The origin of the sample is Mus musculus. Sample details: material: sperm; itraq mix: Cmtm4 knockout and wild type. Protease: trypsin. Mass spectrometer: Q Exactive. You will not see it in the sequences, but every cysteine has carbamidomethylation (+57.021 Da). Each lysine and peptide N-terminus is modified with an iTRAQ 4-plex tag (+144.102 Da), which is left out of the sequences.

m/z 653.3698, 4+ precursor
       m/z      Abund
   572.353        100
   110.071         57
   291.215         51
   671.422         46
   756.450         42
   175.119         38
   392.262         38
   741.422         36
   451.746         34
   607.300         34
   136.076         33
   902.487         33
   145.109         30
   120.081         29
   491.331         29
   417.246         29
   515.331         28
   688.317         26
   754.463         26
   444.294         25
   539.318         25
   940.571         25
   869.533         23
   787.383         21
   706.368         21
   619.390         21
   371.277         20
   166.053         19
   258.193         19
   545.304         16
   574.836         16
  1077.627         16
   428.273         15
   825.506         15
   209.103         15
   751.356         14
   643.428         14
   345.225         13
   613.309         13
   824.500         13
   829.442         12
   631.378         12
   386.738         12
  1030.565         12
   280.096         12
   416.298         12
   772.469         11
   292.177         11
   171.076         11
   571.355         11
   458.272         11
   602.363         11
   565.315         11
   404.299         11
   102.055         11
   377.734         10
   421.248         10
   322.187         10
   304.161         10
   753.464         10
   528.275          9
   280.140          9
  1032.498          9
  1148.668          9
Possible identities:
1. ISVAGVTSGNVGYLAHAIHQVTK (prob. 99%)
Modifications: only the fixed ones
Precursor mass error: -1.2 ppm
Backbone bonds with an ion: 19 of 22
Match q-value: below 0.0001
Protein match: Aspartate aminotransferase, mitochondrial (Got2, P05202)
Observed mass: 2609.450 Da
Explained peaks: {"291.215": "y1 +K", "392.262": "y2 +T", "491.331": "y3 +V", "619.390": "y4 +Q", "756.450": "y5 +H", "869.533": "y6 +I", "940.571": "y7 +A", "1077.627": "y8 +H", "539.318": "y8(2+)", "1148.668": "y9 +A", "574.836": "y9(2+)", "631.378": "y10(2+) +L", "741.422": "y12(2+) +GY", "258.193": "b1 +I", "345.225": "b2 +S", "444.294": "b3 +V", "515.331": "b4 +A", "572.353": "b5 +G", "671.422": "b6 +V", "772.469": "b7 +T", "1030.565": "b10 +SGN", "602.363": "y4-NH3", "754.463": "b7-H2O", "416.298": "a3", "643.428": "a6", "209.103": "internal AH", "280.140": "internal AHA", "322.187": "internal LAH", "110.071": "Imm-H", "136.076": "Imm-Y", "145.109": "intact tag"}